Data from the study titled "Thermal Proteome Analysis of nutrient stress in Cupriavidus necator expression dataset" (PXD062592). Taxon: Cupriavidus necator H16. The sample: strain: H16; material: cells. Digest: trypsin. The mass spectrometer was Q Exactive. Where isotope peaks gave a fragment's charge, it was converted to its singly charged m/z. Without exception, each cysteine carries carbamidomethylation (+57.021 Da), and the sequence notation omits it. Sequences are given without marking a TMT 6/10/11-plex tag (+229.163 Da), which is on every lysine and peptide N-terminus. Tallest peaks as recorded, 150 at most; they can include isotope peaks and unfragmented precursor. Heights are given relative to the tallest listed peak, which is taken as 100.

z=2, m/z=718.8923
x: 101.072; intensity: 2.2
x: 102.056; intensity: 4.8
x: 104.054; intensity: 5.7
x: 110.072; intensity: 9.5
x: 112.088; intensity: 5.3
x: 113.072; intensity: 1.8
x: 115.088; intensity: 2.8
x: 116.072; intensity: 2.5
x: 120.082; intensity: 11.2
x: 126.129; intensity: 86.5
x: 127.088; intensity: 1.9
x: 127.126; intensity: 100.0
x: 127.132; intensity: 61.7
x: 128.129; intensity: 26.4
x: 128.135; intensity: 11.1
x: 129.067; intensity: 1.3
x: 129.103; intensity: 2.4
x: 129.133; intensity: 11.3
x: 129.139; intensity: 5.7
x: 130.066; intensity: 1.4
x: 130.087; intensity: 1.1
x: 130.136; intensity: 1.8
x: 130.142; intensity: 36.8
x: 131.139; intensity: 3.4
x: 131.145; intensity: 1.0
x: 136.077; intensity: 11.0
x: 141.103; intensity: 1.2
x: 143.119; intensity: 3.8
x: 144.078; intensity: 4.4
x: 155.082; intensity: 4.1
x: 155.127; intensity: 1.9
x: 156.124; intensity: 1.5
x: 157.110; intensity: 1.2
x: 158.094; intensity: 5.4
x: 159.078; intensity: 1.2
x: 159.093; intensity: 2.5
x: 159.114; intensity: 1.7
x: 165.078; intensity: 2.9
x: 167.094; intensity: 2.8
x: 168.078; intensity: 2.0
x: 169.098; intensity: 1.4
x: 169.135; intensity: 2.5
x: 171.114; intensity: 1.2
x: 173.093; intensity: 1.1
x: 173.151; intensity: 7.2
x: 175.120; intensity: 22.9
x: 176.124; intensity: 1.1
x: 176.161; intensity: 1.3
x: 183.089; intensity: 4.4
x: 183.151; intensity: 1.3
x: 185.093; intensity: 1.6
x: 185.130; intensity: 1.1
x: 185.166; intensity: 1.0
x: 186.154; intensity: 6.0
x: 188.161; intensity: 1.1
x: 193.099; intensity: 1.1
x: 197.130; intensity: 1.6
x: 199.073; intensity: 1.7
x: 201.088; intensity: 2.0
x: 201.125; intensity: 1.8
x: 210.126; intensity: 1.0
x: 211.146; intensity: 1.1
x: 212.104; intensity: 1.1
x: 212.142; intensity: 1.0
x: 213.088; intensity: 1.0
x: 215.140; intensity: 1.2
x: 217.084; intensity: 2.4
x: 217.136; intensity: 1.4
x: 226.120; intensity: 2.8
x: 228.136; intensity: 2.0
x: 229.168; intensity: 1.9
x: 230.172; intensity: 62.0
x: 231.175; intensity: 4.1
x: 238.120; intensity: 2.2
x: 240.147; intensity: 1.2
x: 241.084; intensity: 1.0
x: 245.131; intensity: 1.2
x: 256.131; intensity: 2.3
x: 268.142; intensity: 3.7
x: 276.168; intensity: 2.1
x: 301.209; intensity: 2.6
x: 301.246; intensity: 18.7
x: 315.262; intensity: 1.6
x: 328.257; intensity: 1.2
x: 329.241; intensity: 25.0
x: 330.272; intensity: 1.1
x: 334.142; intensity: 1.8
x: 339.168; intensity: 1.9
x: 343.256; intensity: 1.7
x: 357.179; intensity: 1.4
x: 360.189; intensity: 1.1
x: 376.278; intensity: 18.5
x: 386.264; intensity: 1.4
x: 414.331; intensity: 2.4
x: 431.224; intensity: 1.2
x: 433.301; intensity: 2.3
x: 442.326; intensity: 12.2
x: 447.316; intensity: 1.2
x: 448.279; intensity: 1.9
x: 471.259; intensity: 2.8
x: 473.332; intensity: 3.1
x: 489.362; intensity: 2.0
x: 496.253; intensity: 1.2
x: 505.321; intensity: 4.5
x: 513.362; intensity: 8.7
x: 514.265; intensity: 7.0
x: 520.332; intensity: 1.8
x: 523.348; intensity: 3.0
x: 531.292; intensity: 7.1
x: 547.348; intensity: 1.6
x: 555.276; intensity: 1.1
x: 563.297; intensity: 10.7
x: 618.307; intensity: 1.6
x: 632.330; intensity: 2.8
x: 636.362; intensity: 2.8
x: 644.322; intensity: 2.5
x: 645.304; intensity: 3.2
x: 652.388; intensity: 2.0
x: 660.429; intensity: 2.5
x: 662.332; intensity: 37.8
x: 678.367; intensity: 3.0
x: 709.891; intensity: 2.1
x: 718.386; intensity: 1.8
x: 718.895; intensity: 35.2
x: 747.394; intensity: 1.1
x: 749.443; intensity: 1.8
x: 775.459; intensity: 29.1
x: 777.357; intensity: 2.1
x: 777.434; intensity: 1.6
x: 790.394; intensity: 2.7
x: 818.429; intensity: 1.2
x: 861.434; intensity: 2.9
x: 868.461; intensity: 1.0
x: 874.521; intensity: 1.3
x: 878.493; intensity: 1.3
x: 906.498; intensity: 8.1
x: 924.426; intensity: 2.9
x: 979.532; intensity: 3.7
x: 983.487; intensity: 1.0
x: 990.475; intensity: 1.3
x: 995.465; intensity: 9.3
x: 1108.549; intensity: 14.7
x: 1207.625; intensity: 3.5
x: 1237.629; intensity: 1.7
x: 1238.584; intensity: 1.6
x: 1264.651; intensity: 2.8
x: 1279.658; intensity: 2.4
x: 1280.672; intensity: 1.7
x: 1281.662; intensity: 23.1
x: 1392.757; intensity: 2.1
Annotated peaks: y1 +R at 175.120; y2 +T at 276.168; y5 +PGT at 531.292; y6 +M at 662.332; y7 +D at 777.357; y8 +F at 924.426; y9 +A at 995.465; y10 +I at 1108.549; b1 +V at 329.241; b2 +I at 442.326; b3 +A at 513.362; b4 +F at 660.429; b5 +D at 775.459; b6 +M at 906.498; y1-H2O at 157.110; y1-NH3 at 158.094; y3-NH3 at 360.189; y5-NH3 at 514.265; y6-H2O at 644.322; y6-NH3 at 645.304; a1 at 301.246; a2 at 414.331; precursor-H2O²⁺ at 709.891; precursor²⁺ at 718.895; internal PG-CO at 127.088; internal PG at 155.082; internal GT at 159.078; internal IA at 185.130; internal PGT-H2O at 238.120; internal PGT at 256.131; internal AFD at 334.142; internal PGTT at 357.179; imm M at 104.054; imm R-NH3 at 112.088; imm F at 120.082; cleaved tag at 230.172; tag reporter at 126.129; tag reporter at 127.126; tag reporter at 127.132; tag reporter at 128.129; tag reporter at 128.135; tag reporter at 129.133; tag reporter at 129.139; tag reporter at 130.136; tag reporter at 130.142; tag reporter at 131.139; tag reporter at 131.145; y1 isotope at 176.124; cleaved tag isotope at 231.175
Interpretation: VIAFDMPGTTR
Posterior probability: 0.99
Mods: only the fixed ones; Chemical formula: C61[13C]4H106N15[15N]O18S; Theoretical neutral mass: 1435.7696 Da; Error: +0.3 ppm; Share of listed intensity explained: 73%; Bonds covered: 8 of 10; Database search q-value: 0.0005; Protein match: GTPase Der (der, Q0K966); Protein's organism: Cupriavidus necator; Neutral mass: 1435.770 Da